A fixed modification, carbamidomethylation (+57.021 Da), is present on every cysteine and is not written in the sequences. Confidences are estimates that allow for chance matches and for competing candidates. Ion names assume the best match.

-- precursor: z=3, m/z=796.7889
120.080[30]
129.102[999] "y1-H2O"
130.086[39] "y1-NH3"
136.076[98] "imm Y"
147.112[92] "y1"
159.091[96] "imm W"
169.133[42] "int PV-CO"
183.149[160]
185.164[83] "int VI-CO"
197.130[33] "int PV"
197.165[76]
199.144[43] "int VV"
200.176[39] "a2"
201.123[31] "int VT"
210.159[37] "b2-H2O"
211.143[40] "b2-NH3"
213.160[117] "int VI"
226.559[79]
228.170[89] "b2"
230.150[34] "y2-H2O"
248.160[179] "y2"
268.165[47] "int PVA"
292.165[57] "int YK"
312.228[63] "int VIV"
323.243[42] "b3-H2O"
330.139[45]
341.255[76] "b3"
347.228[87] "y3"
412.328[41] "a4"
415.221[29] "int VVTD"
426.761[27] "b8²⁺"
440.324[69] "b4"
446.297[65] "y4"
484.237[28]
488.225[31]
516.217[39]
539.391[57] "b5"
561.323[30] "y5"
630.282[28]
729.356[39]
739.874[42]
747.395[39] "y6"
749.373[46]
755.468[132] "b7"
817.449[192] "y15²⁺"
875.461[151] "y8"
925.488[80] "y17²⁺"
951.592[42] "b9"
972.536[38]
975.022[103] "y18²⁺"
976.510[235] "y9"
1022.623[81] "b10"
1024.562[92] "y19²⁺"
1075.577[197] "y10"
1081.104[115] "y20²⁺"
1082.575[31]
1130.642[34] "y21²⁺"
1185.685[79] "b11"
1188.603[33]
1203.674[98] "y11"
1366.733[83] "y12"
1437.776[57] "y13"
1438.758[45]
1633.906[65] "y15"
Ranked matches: {"KVIVVTDPVAYKVTGAWDVVTK": "99%"}
Modifications: none
Theoretical neutral mass: 2387.3464 Da
Mass error: -0.7 ppm
Share of listed intensity explained: 85%
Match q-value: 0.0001
From protein: Alcohol dehydrogenase, class IV (Ferpe_1767, H9UE77)
Position in protein: 44-65
Taxon: Fervidobacterium pennivorans
Observed mass: 2387.345 Da

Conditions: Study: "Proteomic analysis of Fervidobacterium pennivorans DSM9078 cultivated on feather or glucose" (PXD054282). The biological material was derived from Fervidobacterium pennivorans DSM 9078. The peptides result from digestion with trypsin. Data acquired on Orbitrap Exploris 480.